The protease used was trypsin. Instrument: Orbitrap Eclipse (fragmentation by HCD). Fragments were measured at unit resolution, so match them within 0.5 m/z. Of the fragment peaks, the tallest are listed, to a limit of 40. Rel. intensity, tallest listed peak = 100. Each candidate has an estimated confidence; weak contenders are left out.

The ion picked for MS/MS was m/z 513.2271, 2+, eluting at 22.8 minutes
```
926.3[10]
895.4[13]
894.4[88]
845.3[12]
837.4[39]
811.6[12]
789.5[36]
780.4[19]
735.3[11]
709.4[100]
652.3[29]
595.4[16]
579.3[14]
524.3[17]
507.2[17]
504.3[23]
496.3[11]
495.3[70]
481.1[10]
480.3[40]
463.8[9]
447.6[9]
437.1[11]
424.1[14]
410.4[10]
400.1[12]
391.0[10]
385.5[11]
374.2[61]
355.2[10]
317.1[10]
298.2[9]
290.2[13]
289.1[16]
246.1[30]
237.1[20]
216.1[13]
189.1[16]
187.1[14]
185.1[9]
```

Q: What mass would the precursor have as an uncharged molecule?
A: Take the m/z, subtract 1.00728, multiply what remains by 2, and you get 1024.440 Da.

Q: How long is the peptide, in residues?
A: A total of 11 residues.

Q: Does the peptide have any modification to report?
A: No, there is none to report.

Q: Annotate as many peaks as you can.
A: 290.2 y2 | 437.1 y3 | 524.3 y4 | 595.4 y5 | 298.2 y5 2+ | 652.3 y6 | 709.4 y7 | 355.2 y7 2+ | 780.4 y8 | 391.0 y8 2+ | 837.4 y9 | 894.4 y10 | 189.1 b2 | 246.1 b3 | 317.1 b4 | 374.2 b5 | 289.1 a4 or y5-H2O 2+ | 504.3 precursor-H2O 2+ | 895.4 y10 M+1

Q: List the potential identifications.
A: MGGAGGASFDR, very high

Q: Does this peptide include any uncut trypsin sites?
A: The peptide contains none.

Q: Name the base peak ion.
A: Peak at m/z 709.4, assigned y7: the last 7 residues (GGASFDR), charge 1+.

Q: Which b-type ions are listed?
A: b2, b3, b4 and b5.

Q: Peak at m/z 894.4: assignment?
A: Peak at m/z 894.4, assigned y10: the last 10 residues (GGAGGASFDR), charge 1+.